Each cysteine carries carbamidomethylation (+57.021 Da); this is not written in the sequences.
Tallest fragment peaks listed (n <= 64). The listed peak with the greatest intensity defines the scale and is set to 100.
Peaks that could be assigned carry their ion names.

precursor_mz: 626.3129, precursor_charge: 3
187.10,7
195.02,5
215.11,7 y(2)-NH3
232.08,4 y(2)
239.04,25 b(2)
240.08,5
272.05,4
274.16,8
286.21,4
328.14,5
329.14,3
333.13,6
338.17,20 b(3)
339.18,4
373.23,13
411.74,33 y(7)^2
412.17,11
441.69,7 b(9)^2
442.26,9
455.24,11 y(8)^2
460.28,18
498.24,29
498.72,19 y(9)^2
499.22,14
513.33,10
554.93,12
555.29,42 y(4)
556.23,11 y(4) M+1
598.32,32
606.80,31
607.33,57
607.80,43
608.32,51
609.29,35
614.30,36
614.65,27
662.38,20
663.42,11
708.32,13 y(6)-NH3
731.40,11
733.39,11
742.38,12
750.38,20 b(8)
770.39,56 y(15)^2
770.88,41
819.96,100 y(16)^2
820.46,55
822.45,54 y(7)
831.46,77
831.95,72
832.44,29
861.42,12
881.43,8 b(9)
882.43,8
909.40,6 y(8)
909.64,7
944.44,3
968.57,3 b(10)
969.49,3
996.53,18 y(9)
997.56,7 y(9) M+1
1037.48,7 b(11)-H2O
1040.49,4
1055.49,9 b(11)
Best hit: THVGGIANMSSPAVWHGR
Reliability: firm
PTMs: none; Monoisotopic mass: 1875.9162 Da; Error: +0.3 ppm; Cleavages seen: 8 of 17; Species: Acidithiobacillus caldus; Precursor neutral mass: 1875.917 Da; Residues the ladder does not order: T1-H2, G4-N8, P12-V14, W15-H16, G17-R18

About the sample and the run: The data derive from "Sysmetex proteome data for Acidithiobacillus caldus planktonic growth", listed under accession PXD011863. organism=Acidithiobacillus caldus. Sample details: material: planktonic cells. The protein sample was treated with trypsin for digestion. Run on LTQ Orbitrap Elite. Fragment tolerance: 0.5 m/z.